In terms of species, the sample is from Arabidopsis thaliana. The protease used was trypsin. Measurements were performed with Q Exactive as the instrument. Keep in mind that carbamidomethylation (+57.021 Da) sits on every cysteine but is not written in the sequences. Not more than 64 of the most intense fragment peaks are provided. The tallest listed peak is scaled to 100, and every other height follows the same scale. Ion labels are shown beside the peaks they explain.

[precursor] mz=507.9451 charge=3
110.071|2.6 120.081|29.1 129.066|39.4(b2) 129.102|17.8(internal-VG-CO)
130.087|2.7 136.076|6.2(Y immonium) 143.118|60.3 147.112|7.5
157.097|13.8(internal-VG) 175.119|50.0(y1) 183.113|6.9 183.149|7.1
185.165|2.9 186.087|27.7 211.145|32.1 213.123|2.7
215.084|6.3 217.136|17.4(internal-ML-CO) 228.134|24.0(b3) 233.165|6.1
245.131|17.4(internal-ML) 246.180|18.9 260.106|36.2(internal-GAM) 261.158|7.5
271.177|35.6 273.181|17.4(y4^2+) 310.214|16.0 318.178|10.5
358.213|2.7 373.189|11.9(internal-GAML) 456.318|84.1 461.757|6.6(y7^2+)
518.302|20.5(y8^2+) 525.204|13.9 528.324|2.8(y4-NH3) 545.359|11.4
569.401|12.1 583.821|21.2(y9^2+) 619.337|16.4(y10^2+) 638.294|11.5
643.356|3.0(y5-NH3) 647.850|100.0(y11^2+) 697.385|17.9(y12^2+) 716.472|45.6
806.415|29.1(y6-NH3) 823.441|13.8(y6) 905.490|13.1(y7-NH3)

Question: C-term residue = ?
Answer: R, that is, arginine.

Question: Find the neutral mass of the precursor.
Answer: It is 1520.813 Da, since (m/z − 1.00728) × 3 gives that value.

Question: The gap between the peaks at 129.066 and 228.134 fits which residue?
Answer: Observed 99.068, residue mass 99.068, matched to valine (V).

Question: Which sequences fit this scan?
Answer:
1) GAVGAMLVYDITRR (almost certain)
Looks chimeric with: AGGIFLPLVK [z=2] - y1 147.112, b3 186.087, y2 246.180, y4 456.318, y5 569.401, y6 716.472